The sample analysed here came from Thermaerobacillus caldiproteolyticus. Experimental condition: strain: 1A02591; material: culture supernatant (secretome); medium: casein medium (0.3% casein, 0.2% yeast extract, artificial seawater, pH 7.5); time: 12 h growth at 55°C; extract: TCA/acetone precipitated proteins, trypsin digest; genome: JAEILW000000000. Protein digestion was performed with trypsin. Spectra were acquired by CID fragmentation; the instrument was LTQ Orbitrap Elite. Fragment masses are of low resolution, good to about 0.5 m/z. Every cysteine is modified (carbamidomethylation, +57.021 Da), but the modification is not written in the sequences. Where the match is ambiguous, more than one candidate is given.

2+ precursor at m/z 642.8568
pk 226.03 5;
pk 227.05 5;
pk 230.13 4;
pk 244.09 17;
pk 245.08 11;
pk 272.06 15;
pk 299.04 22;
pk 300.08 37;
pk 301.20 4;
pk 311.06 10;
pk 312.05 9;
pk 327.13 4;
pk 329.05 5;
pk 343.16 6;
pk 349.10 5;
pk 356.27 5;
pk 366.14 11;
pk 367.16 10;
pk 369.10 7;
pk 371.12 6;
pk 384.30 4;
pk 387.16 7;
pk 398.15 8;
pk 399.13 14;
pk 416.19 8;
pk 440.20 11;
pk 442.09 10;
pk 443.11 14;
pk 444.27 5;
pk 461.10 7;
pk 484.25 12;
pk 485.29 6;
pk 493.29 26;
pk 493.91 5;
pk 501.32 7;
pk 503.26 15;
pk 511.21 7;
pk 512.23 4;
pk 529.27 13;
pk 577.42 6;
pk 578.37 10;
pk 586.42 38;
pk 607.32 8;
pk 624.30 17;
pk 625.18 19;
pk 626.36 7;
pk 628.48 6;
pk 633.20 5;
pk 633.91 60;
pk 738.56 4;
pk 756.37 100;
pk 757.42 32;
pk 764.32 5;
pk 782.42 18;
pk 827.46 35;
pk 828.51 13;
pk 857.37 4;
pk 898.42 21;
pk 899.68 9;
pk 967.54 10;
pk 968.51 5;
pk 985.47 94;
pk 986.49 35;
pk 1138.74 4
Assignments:
ion	m/z
y3	349.10
y5	503.26
y7	756.37
y8	827.46
y9	898.42
y10	985.47
y10++	493.29
y11++	586.42
b2	300.08
b3	387.16
b5	529.27
b7	782.42
y2-H2O	230.13
y10-H2O	967.54
y10-H2O++	484.25
b3-H2O	369.10
b4-H2O	440.20
b5-H2O	511.21
b7-H2O	764.32
a2	272.06
a5	501.32
parent-H2O++	633.91
y7 iso1	757.42
y8 iso1	828.51
y10 iso1	986.49
Interpretation: IWSAAPRPGTTK
Estimated probability: 0.99
Molecular formula: C58H93N17O16
Calculated mass: 1283.6986 Da
Cleavages seen: 7 of 11
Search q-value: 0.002
Observed mass: 1283.699 Da